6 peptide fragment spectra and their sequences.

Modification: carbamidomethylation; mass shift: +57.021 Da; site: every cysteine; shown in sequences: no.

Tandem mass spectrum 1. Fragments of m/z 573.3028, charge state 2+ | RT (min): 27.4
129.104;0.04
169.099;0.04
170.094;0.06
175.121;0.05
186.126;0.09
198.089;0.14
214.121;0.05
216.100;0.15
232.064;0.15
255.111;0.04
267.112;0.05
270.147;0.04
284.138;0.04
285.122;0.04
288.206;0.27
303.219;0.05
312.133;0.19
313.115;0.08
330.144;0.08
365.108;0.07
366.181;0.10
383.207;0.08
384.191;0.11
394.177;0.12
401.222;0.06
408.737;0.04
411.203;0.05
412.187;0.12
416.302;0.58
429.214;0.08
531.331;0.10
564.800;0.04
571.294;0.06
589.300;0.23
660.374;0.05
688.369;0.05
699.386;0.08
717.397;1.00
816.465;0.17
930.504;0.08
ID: GGTNVGEDIRK (confidence 0.99)
PTMs: none; Elemental formula: C46H80N16O18; From protein: Eukaryotic initiation factor 4A-III (EIF4A3, P38919)
Assigned peaks:
* 717.397 = y6
* 416.302 = y3
* 312.133 = b4-H2O
* 816.465 = y7
* 216.100 = b3
* 198.089 = b3-H2O
* 412.187 = b5-NH3
* 531.331 = y4
* 186.126 = NV-CO internal
* 330.144 = b4
* 930.504 = y8
* 313.115 = b4-NH3
* 429.214 = b5
* 699.386 = y6-H2O
* 401.222 = a5
* 303.219 = y2
* 660.374 = y5
* 214.121 = NV internal
* 411.203 = b5-H2O
* 129.104 = y1-H2O
* 408.737 = y7^2

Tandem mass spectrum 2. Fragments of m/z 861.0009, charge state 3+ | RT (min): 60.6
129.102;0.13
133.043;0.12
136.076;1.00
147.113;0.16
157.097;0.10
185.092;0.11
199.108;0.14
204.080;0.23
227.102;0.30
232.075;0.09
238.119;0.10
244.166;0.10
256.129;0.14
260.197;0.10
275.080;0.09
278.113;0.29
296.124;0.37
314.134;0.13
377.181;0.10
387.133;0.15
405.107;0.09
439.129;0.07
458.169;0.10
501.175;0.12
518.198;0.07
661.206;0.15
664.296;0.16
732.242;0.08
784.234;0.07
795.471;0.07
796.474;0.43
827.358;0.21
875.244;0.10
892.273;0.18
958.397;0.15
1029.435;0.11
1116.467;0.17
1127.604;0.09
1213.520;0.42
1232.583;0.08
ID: CAPECNCPESYPSAMYCDELK (confidence 0.99)
PTMs: only the fixed ones; Elemental formula: C105H157N27O39S5; From protein: Lumican (LUM, P51884)
Assigned peaks:
* 136.076 = imm. Y
* 1213.520 = y10
* 296.124 = PES-H2O internal
* 227.102 = PE internal
* 204.080 = a2
* 827.358 = y6
* 892.273 = b7
* 1116.467 = y9
* 664.296 = y5
* 147.113 = y1
* 661.206 = PECNC internal
* 387.133 = PEC internal
* 958.397 = y7
* 199.108 = PE-CO internal
* 256.129 = PSA internal
* 314.134 = PES internal
* 129.102 = y1-H2O
* 501.175 = PECN internal
* 133.043 = a1
* 1029.435 = y8
* 185.092 = PS internal
* 260.197 = y2
* 875.244 = b7-NH3
* 157.097 = PS-CO internal
* 238.119 = PSA-H2O internal
* 458.169 = b4
* 232.075 = b2
* 275.080 = CN internal
* 405.107 = CDE internal
* 732.242 = b6
* 439.129 = YCD internal

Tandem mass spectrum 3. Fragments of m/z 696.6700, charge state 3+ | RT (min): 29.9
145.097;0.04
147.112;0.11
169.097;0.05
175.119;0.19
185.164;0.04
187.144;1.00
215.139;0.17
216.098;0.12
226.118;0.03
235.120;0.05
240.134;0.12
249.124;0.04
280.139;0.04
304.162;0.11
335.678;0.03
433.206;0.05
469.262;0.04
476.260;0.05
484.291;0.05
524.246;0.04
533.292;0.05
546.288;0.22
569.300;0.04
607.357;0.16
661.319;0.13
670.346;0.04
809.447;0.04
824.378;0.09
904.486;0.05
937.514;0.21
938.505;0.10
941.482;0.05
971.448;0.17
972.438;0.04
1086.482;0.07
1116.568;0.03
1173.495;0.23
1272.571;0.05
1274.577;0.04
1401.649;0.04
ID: TINTEQKVSDFYDIEER at M+1 (confidence 0.90)
PTMs: none; Elemental formula: C90H139N23O34; From protein: Myosin light chain kinase, smooth muscle (MYLK, Q15746)
Assigned peaks:
* 187.144 = a2
* 1173.495 = y9
* 546.288 = y4
* 175.119 = y1
* 215.139 = b2
* 971.448 = y7
* 661.319 = y5
* 216.098 = NT internal
* 304.162 = y2
* 824.378 = y6
* 1086.482 = y8
* 1272.571 = y10
* 433.206 = y3
* 1116.568 = b10

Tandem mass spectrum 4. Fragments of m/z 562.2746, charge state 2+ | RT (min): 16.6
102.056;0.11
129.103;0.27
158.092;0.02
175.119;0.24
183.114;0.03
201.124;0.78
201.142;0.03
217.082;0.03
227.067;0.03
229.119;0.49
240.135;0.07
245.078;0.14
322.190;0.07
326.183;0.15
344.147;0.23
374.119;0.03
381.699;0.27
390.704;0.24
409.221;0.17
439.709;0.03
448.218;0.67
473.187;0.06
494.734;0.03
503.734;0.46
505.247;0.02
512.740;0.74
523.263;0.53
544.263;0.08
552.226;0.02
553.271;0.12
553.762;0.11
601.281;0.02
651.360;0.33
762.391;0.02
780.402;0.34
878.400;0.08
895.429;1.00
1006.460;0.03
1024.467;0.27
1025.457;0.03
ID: VEDEKNSFR (confidence 0.99)
PTMs: none; Elemental formula: C47H74N14O18; From protein: Myosin-9 (MYH9, P35579)
Assigned peaks:
* 895.429 = y7
* 201.124 = a2
* 512.740 = y8^2
* 448.218 = y7^2
* 523.263 = y4
* 229.119 = b2
* 503.734 = y8-H2O^2
* 780.402 = y6
* 651.360 = y5
* 1024.467 = y8
* 381.699 = y6-H2O^2
* 390.704 = y6^2
* 175.119 = y1
* 344.147 = b3
* 409.221 = y3
* 326.183 = y5^2
* 245.078 = ED internal
* 553.271 = precursor-H2O^2
* 102.056 = imm. E
* 553.762 = precursor-NH3^2
* 878.400 = y7-NH3
* 322.190 = y2
* 473.187 = b4
* 217.082 = ED-CO internal
* 227.067 = ED-H2O internal
* 439.709 = y7-NH3^2
* 374.119 = EDE internal
* 1006.460 = y8-H2O
* 762.391 = y6-H2O
* 158.092 = y1-NH3
* 601.281 = b5

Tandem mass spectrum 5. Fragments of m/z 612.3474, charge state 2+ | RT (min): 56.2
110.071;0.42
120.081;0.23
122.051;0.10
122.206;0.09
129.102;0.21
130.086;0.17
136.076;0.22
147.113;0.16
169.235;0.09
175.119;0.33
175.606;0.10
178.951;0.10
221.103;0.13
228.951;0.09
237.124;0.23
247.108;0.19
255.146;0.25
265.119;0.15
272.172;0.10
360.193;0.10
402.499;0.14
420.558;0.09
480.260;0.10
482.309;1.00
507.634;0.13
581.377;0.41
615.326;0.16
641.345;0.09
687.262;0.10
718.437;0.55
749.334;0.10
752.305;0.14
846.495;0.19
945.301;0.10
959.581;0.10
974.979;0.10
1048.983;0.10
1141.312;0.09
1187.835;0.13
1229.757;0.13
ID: YTLQHVPIPR (confidence 0.99)
PTMs: none; Elemental formula: C57H90N16O14; From protein: Glycine N-acyltransferase (GLYAT, Q6IB77)
Assigned peaks:
* 482.309 = y4
* 718.437 = y6
* 110.071 = imm. H
* 581.377 = y5
* 175.119 = y1
* 255.146 = y2-NH3
* 237.124 = a2
* 136.076 = imm. Y
* 846.495 = y7
* 247.108 = b2-H2O
* 265.119 = b2
* 360.193 = b3-H2O
* 480.260 = TLQH internal
* 959.581 = y8
* 272.172 = y2

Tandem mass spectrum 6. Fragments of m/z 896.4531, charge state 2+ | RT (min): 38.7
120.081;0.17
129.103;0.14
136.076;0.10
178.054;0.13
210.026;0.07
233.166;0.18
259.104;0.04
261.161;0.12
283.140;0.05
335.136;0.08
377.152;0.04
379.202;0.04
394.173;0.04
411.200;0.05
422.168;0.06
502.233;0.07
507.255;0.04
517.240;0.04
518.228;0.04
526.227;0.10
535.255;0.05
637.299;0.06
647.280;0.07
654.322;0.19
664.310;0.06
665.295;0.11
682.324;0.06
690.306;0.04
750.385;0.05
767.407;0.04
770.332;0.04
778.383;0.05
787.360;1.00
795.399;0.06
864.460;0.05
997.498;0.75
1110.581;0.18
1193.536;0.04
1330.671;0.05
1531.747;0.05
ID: FLSNGYIPIPGQQDKD (confidence 0.90)
PTMs: none; Elemental formula: C81H122N20O26; From protein: Myosin-10 (MYH10, P35580)
Assigned peaks:
* 787.360 = y7
* 997.498 = y9
* 654.322 = a6
* 1110.581 = y10
* 233.166 = a2
* 120.081 = imm. F
* 261.161 = b2
* 665.295 = b6-NH3
* 526.227 = PGQQD internal
* 136.076 = imm. Y
* 335.136 = NGY internal
* 502.233 = b5-NH3
* 664.310 = b6-H2O
* 795.399 = b7
* 422.168 = SNGY internal
* 682.324 = b6
* 411.200 = PGQQ internal
* 1531.747 = y14
* 1330.671 = y12
* 283.140 = PGQ internal
* 778.383 = b7-NH3
* 767.407 = a7
* 259.104 = SNG internal
* 770.332 = y7-NH3
* 690.306 = y6

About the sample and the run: The sample originates from Homo sapiens. Frag. method: HCD.